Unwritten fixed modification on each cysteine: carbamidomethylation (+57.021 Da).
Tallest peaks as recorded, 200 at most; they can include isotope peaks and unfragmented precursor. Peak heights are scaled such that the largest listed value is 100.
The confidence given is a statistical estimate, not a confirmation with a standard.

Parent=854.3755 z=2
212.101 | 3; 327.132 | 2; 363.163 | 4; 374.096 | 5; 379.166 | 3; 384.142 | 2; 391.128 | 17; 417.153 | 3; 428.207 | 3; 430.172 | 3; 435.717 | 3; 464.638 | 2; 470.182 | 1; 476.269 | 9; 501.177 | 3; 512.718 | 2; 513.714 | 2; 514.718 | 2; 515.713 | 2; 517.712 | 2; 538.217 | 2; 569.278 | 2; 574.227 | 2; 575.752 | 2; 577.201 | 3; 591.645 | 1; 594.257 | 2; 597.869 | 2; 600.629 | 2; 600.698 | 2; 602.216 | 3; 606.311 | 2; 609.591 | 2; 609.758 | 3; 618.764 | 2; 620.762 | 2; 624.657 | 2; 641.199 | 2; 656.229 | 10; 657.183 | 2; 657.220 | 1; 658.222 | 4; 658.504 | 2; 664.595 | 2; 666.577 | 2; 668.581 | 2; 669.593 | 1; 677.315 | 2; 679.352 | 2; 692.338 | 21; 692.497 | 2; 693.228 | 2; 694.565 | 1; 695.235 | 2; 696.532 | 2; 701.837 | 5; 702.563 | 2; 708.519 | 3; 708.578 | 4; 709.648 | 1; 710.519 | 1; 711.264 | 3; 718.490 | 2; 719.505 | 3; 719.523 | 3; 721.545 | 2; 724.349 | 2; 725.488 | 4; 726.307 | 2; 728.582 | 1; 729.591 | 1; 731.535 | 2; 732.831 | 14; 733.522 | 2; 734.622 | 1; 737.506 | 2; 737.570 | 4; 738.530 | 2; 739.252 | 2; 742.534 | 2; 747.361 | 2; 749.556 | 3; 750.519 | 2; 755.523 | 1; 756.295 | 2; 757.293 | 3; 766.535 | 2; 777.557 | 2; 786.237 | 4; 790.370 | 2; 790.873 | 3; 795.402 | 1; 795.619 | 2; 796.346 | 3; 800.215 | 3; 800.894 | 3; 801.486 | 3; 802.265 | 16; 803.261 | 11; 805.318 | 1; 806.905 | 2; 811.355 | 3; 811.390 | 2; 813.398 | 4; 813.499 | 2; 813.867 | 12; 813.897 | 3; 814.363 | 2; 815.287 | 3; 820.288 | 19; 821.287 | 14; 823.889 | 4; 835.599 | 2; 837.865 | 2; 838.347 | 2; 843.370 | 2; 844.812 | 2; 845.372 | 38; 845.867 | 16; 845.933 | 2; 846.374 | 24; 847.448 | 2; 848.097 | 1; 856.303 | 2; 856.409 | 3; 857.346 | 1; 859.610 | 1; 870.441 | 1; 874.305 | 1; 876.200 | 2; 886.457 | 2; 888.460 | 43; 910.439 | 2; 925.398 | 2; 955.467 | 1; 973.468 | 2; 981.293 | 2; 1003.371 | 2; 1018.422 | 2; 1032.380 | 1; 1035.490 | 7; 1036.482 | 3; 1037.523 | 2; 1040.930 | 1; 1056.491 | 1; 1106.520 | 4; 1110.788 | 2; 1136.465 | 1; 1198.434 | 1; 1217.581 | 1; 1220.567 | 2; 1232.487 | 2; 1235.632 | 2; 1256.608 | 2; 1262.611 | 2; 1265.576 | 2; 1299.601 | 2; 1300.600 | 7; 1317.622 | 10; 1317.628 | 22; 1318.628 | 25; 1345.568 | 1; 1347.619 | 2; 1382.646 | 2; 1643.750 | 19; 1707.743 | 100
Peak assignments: [(476.269, "y4+"), (692.338, "y6+ +SE"), (888.460, "y8+ +PV"), (1035.490, "y9+ +M[Oxidation]"), (1106.520, "y10+ +A"), (1220.567, "y11+ +N"), (1317.628, "y12+ +P"), (732.831, "y13++ +M[Oxidation]"), (391.128, "b3+ +QDM[Oxidation]"), (602.216, "b5+ +PN"), (820.288, "b7+ +AM[Oxidation]"), (1232.487, "b11+"), (1345.568, "b12+ +L"), (870.441, "y8-H2O+"), (1299.601, "y12-H2O+"), (1300.600, "y12-NH3+"), (374.096, "b3-NH3+"), (538.217, "b5-CH4SO+"), (656.229, "b6-NH3+"), (802.265, "b7-H2O+"), (845.372, "precursor-H2O++"), (1707.743, "precursor+"), (430.172, "internal-M[Oxidation]PNA"), (821.287, "b7+ isotope"), (845.867, "precursor-H2O++ isotope"), (846.374, "precursor-H2O++ 2nd isotope"), (1318.628, "y12+ isotope")]
Proposed sequence: QDM[Oxidation]PNAM[Oxidation]PVSELTDK
Certainty: 99%
Mods: oxidation on M3 and oxidation on M7
Formula: C69H114N18O28S2
Monoisotopic mass: 1706.7491 Da
Explained intensity: 56%
Bond coverage: 9 of 14
Protein match: ADP-ribosylation factor (ARF5, A4IFP7)
Organism: Bos taurus
Neutral mass: 1706.736 Da

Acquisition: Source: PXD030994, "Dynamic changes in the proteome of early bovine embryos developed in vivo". Sample organism: Bos taurus. Sample details: strain: Holstein (donor dams); material: pooled embryos; setting: developed in vivo; time: blastocyst. The proteins underwent trypsin digestion. The measurements were made on timsTOF Pro.